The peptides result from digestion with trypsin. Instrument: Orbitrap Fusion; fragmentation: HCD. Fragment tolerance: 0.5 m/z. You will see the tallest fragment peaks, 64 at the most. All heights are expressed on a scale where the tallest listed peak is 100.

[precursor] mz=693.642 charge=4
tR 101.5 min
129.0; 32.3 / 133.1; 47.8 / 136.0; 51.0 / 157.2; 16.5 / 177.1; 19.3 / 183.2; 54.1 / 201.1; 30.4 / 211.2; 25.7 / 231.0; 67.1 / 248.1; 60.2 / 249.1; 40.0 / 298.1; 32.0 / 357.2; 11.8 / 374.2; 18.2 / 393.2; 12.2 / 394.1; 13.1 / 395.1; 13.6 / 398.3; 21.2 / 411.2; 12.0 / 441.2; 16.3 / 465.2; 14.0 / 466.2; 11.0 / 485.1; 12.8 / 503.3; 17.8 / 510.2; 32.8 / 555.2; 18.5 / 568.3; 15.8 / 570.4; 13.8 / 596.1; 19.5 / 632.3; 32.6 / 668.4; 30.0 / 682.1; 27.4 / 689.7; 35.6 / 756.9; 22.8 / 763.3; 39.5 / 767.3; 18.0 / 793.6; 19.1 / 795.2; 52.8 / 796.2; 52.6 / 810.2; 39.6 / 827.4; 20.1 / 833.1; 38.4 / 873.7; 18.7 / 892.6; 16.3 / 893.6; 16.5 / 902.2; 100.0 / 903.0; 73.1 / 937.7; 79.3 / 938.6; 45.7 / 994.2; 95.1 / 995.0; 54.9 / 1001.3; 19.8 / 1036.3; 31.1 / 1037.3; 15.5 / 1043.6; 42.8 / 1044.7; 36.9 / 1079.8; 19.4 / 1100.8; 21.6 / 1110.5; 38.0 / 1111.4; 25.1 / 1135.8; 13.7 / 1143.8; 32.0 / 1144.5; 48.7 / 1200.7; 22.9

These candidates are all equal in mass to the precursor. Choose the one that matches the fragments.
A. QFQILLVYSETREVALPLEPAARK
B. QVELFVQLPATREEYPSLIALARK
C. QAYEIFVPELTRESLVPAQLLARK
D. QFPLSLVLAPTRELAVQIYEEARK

Chosen: D (QFPLSLVLAPTRELAVQIYEEARK).

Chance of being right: 0.99
Peak annotations:
374.2  y3 +ARK
503.3  y4 +E
632.3  y5 +E
795.2  y6 +Y
398.3  y6++
1036.3  y8 +QI
568.3  y9++ +V
902.2  y15++
937.7  y16++ +A
994.2  y17++ +L
1043.6  y18++ +V
1143.8  y20++ +SL
1200.7  y21++ +L
833.1  y22+++ +P
129.0  y1-H2O
357.2  y3-NH3
555.2  b5-H2O
668.4  b6-H2O
767.3  b7-H2O
248.1  a2
136.0  immonium Y
1037.3  y8 isotope